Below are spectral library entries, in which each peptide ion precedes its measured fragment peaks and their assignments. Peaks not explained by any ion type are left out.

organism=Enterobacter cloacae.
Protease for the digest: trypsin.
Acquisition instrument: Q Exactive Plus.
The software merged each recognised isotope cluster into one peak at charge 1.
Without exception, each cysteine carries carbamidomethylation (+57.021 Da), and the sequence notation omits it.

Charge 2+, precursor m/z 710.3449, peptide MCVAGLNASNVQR
<peaks>
101.072 / 40 imm Q
104.054 / 238 imm M
133.043 / 65 imm C(cam)
143.118 / 42 internal VA-CO
158.094 / 19 y1-NH3
171.113 / 29 internal VA
175.120 / 211 y1
228.135 / 38 internal LN
232.112 / 93 internal CV-CO
242.149 / 23 internal AGL
260.107 / 63 internal CV
264.084 / 90 a2
292.079 / 722 b2
303.178 / 65 y2
331.144 / 73 internal CVA
356.195 / 20 internal AGLN
388.166 / 22 internal CVAG
391.148 / 262 b3
402.245 / 30 y3
462.187 / 33 b4
603.326 / 140 y5
674.359 / 236 y6
771.379 / 37 y7-NH3
788.403 / 562 y7
901.480 / 219 y8
958.508 / 948 y9
1029.547 / 1000 y10
1128.614 / 571 y11
1419.677 / 666 parent
</peaks>
Estimated confidence: very strong

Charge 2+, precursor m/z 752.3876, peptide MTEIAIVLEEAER
<peaks>
104.053 / 97 imm M
175.120 / 304 y1
205.101 / 96 a2
215.086 / 254 b2-H2O
233.096 / 142 b2
314.171 / 83 internal EIA
344.129 / 360 b3-H2O
362.139 / 325 b3
375.201 / 111 y3
415.220 / 78 internal TEIA
475.225 / 84 b4
504.244 / 119 y4
528.247 / 70 b5-H2O
546.261 / 130 b5
633.285 / 251 y5
728.362 / 76 y6-H2O
746.368 / 518 y6
845.441 / 931 y7
958.525 / 812 y8
1029.561 / 1000 y9
1142.650 / 264 y10
1271.689 / 235 y11
</peaks>
Estimated confidence: very strong

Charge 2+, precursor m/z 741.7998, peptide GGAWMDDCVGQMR
<peaks>
104.053 / 35 imm M
159.092 / 863 imm W
175.119 / 228 y1
186.088 / 82 b3
306.160 / 68 y2
344.171 / 189 a4
372.168 / 127 b4
475.212 / 47 a5
491.241 / 375 y4
503.206 / 45 b5
590.309 / 140 y5
750.342 / 384 y6
865.364 / 370 y7
980.393 / 922 y8
1111.434 / 1000 y9
1297.510 / 93 y10
</peaks>
Estimated confidence: very strong

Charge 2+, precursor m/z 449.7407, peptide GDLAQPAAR
<peaks>
70.066 / 35 imm P
84.045 / 31 imm Q-NH3
86.097 / 887 imm L/I
88.040 / 11 imm D
101.072 / 91 imm Q
112.088 / 10 imm R-NH3
143.082 / 37 internal AA
145.061 / 19 a2
157.134 / 34 internal LA-CO
158.093 / 21 y1-NH3
169.098 / 17 internal PA
173.056 / 56 b2
175.120 / 123 y1
185.129 / 49 internal LA
200.104 / 57 internal AQ
207.628 / 23 y4++
229.131 / 14 y2-NH3
240.135 / 71 internal PAA
246.157 / 28 y2
258.145 / 64 a3
268.130 / 17 b3-H2O
286.140 / 313 b3
300.166 / 14 y3-NH3
317.194 / 19 y3
329.182 / 27 a4
339.167 / 20 b4-H2O
357.178 / 82 b4
396.237 / 11 y4-H2O
397.220 / 80 y4-NH3
414.247 / 1000 y4
525.281 / 123 y5-NH3
542.306 / 338 y5
596.317 / 48 y6-NH3
613.343 / 480 y6
726.428 / 61 y7
</peaks>
Estimated confidence: very strong